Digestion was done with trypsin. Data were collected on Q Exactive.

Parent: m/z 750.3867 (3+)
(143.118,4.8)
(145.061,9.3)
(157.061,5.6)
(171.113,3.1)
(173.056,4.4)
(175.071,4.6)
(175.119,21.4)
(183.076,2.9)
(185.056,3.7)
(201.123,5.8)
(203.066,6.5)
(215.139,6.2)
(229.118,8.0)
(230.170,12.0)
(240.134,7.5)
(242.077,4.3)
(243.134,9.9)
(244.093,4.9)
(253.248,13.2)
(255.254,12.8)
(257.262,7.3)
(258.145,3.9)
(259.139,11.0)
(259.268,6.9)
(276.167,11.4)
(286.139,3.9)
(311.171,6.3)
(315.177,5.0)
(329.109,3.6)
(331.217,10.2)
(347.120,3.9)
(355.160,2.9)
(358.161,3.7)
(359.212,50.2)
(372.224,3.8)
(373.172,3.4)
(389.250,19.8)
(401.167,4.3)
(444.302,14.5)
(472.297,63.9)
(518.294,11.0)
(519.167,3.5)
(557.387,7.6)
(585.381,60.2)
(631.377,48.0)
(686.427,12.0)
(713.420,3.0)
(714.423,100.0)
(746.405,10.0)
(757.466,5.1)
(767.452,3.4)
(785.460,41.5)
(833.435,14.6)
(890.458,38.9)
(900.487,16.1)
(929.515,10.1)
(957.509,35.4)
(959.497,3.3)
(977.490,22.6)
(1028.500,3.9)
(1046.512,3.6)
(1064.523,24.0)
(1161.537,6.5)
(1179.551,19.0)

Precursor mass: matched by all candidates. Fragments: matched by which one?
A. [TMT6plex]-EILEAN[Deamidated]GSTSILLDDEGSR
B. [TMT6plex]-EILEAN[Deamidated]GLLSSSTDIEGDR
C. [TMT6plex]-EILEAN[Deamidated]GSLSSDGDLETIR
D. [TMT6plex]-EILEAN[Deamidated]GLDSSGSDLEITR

D = [TMT6plex]-EILEAN[Deamidated]GLDSSGSDLEITR. The b and y ion matches total 8 for A, 9 for B, 12 for C and 18 for D.

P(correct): 0.99
Fragment matches: 143.118: int. GL-CO, 145.061: int. SG, 157.061: int. SS-H2O, 171.113: int. GL, 173.056: int. N[Deamidated]G, 175.071: int. SS, 175.119: y1+, 185.056: int. DS-H2O, 201.123: int. LD-CO, 203.066: int. DS, 215.139: int. IT, 229.118: int. LD, 230.170: tag ion, 243.134: int. LE, 244.093: int. AN[Deamidated]G, 259.139: y2-NH3+, 276.167: y2+, 286.139: int. N[Deamidated]GL, 331.217: a1+, 347.120: int. DSSG, 358.161: int. DLE, 359.212: b1+, 372.224: y3-NH3+, 373.172: int. GLDS, 389.250: y3+, 401.167: int. N[Deamidated]GLD, 444.302: a2+, 472.297: b2+, 518.294: y4+, 557.387: a3+, 585.381: b3+, 631.377: y5+, 686.427: a4+, 714.423: b4+, 746.405: y6+, 757.466: a5+, 767.452: b5-H2O+, 785.460: b5+, 833.435: y7+, 890.458: y8+, 900.487: b6+, 929.515: a7+, 957.509: b7+, 977.490: y9+, 1046.512: y10-H2O+, 1064.523: y10+, 1161.537: y11-H2O+, 1179.551: y11+